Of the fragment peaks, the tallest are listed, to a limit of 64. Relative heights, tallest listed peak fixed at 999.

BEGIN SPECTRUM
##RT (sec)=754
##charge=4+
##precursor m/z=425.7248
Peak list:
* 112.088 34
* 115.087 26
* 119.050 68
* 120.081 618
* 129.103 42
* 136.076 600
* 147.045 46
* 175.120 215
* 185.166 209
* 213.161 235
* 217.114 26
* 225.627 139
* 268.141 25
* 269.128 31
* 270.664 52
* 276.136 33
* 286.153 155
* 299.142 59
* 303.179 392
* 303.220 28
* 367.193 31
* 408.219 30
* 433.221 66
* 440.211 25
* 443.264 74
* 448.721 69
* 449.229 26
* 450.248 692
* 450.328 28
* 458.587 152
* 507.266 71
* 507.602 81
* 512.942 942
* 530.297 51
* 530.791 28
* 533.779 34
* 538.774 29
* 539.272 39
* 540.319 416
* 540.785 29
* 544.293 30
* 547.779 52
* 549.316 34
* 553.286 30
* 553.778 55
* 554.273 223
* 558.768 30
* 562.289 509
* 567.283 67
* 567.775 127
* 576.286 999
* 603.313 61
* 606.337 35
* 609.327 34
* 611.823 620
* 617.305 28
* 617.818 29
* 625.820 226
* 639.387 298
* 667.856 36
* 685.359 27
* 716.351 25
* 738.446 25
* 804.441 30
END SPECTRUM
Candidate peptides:
* YYRQERPTGVFQR	0.99
Elemental formula: C76H114N24O21 | Precursor error: +6.5 ppm | Explained intensity: 62% | Bond coverage: 9 of 12 | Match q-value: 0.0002 | From protein: Hsp20/alpha crystallin family protein (C3Y92_04345, A0A4V0YQJ4) | Residues whose order the peaks leave open: Q4-R6, P7-T8
Assigned peaks:
ion	m/z
R-NH3 immonium	112.088
F immonium	120.081
Y immonium	136.076
y1	175.120
y3-NH3++	217.114
y3++	225.627
int. FQ	276.136
y2-NH3	286.153
a2	299.142
y2	303.179
y3-NH3	433.221
b6-NH3++	440.211
b6++	448.721
y3	450.248
y11+++	458.587
y12+++	512.942
b8-H2O++	538.774
b8-H2O++ isotope	539.272
b8++	547.779
y4	549.316
b9-H2O++	567.283
b9-NH3++	567.775
b9++	576.286
y5	606.337
y10++	609.327
b10-NH3++	617.305
b10++	625.820
y7	804.441

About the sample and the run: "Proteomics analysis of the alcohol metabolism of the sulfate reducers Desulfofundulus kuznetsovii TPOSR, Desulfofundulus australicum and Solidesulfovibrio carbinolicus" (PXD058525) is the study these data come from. Conditions of this sample: material: cells; genotype: wild type; treatment: electron donor: ethanol; dose: 20 mM; medium: sulfate basal medium with cobalt and vitamin B12; time: mid-exponential phase. Enzymatic digestion was performed using trypsin. MS instrument: Orbitrap Exploris 480 | fragmentation: HCD.